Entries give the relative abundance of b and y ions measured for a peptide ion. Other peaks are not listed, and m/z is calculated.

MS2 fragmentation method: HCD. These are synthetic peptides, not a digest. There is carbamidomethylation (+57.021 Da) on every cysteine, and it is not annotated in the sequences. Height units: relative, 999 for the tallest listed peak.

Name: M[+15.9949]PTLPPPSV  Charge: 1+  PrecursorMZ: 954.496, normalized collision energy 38
205.118 60 y(2)
245.095 287 b(2)
302.171 300 y(3)
346.143 63 b(3)
399.224 999 y(4)
459.227 13 b(4)
496.277 407 y(5)

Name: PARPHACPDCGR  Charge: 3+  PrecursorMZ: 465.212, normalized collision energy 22
280.159 137 b(5)²⁺
302.629 259 y(5)²⁺
315.677 220 b(6)²⁺
325.198 33 b(3)
382.644 143 y(6)²⁺
392.171 162 y(3)
395.693 999 b(7)²⁺
418.163 109 y(7)²⁺
444.219 21 b(8)²⁺
501.732 179 b(9)²⁺
507.198 39 y(4)
535.219 37 y(9)²⁺
559.310 311 b(5)
604.251 867 y(5)
613.269 55 y(10)²⁺
630.347 88 b(6)
648.788 187 y(11)²⁺
764.281 131 y(6)
790.378 57 b(7)
835.319 41 y(7)

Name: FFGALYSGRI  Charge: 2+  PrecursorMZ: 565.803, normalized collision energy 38
132.102 8 y(1)
288.203 28 y(2)
295.144 471 b(2)
298.164 4 y(5)²⁺
345.224 105 y(3)
352.166 684 b(3)
354.706 4 y(6)²⁺
390.224 9 y(7)²⁺
423.203 52 b(4)
432.257 290 y(4)
500.256 2 b(9)²⁺
536.287 6 b(5)
595.320 627 y(5)
708.404 320 y(6)
779.441 139 y(7)
836.462 999 y(8)
983.531 159 y(9)

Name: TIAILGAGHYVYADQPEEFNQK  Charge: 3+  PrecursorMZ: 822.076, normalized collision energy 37
147.113 122 y(1)
195.111 24 y(3)²⁺
215.139 999 b(2)
275.171 97 y(2)
286.176 729 b(3)
389.214 234 y(3)
399.260 128 b(4)
446.214 82 y(7)²⁺
536.283 238 y(4)
665.325 164 y(5)
794.368 78 y(6)
834.483 72 b(9)
891.421 464 y(7)
997.547 112 b(10)
1096.615 73 b(11)
1205.543 54 y(10)
1368.607 59 y(11)
1445.742 37 b(14)

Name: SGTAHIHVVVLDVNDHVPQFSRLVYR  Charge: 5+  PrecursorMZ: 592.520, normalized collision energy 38
145.061 73 b(2)
175.119 165 y(1)
219.129 4 y(3)²⁺
246.108 40 b(3)
338.182 27 y(2)
352.677 173 b(7)²⁺
389.221 20 y(9)³⁺
402.212 123 b(8)²⁺
437.251 18 y(3)
451.746 81 b(9)²⁺
454.204 78 b(5)
467.930 32 y(11)³⁺
470.772 22 y(7)²⁺
501.280 52 b(10)²⁺
506.272 20 y(12)³⁺
534.801 31 y(8)²⁺
544.286 47 y(13)³⁺
550.335 33 y(4)
557.822 9 b(11)²⁺
567.289 92 b(6)
577.309 79 y(14)³⁺
583.327 999 y(9)²⁺
615.336 56 b(12)²⁺
615.652 41 y(15)³⁺
632.862 187 y(10)²⁺
653.346 58 y(16)³⁺
701.391 330 y(11)²⁺
704.347 185 b(7)
758.905 72 y(12)²⁺
803.416 59 b(8)
815.926 124 y(13)²⁺
865.460 77 y(14)²⁺
902.484 27 b(9)
922.974 84 y(15)²⁺
979.516 64 y(16)²⁺
1001.553 14 b(10)
1029.050 28 y(17)²⁺
1078.584 20 y(18)²⁺
1128.118 9 y(19)²⁺
1165.648 39 y(9)
1229.664 11 b(12)

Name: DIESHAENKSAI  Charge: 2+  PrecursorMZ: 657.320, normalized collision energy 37
132.102 567 y(1)
203.139 579 y(2)
229.118 999 b(2)
290.171 118 y(3)
358.161 333 b(3)
418.266 166 y(4)
435.227 119 y(8)²⁺
478.743 189 y(9)²⁺
532.309 208 y(5)
556.254 300 b(10)²⁺
582.252 430 b(5)
653.289 445 b(6)
732.389 273 y(7)
782.332 444 b(7)
869.448 235 y(8)
896.374 332 b(8)
956.480 155 y(9)
1024.469 138 b(9)
1085.522 129 y(10)